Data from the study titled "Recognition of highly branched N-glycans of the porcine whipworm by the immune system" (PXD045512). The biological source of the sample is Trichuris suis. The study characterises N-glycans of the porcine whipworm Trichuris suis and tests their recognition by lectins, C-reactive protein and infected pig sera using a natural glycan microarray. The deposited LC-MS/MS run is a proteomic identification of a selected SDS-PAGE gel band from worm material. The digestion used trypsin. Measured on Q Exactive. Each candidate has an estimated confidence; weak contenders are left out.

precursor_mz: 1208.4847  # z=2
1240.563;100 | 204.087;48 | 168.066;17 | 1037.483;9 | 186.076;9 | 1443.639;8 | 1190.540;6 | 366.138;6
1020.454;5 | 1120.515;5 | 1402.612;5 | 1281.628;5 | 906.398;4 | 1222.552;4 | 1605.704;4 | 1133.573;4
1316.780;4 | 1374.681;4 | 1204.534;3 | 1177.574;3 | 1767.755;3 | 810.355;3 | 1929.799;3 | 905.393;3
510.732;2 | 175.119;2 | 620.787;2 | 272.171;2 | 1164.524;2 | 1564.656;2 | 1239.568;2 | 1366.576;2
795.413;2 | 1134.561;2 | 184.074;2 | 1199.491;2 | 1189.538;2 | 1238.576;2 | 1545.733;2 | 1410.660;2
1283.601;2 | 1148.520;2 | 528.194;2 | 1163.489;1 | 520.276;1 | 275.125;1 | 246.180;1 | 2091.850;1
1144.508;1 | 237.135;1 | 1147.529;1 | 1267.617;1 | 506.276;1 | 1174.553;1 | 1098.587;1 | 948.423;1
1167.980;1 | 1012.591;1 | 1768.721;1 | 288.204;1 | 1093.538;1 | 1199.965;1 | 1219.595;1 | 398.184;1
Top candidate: IN[Glycan:HexNAc2Hex6]GSC[Carbamidomethyl]SFPR, good, 90%
PTMs: an N-glycan of composition HexNAc2Hex6 on N2 and carbamidomethylation on C5; Elemental formula: C95H154N16O54S; Theoretical neutral mass: 2414.9517 Da; Precursor error: +1.3 ppm; Matched intensity: 69%; Cleavages seen: 4 of 8; Order not fixed by the main ion series: I1-N2, G3-C5, S6-F7
Ion assignments:
1240.563 → Y1
204.087 → ox HexNAc
168.066 → ox HexNAc-2H2O
1037.483 → Y0
186.076 → ox HexNAc-H2O
1443.639 → Y2
366.138 → ox HexHexNAc
906.398 → y8-H2O
1605.704 → Y3
1767.755 → Y4
810.355 → y7
1929.799 → Y5
175.119 → y1
620.787 → Y1++
272.171 → y2
528.194 → ox Hex2HexNAc
506.276 → y4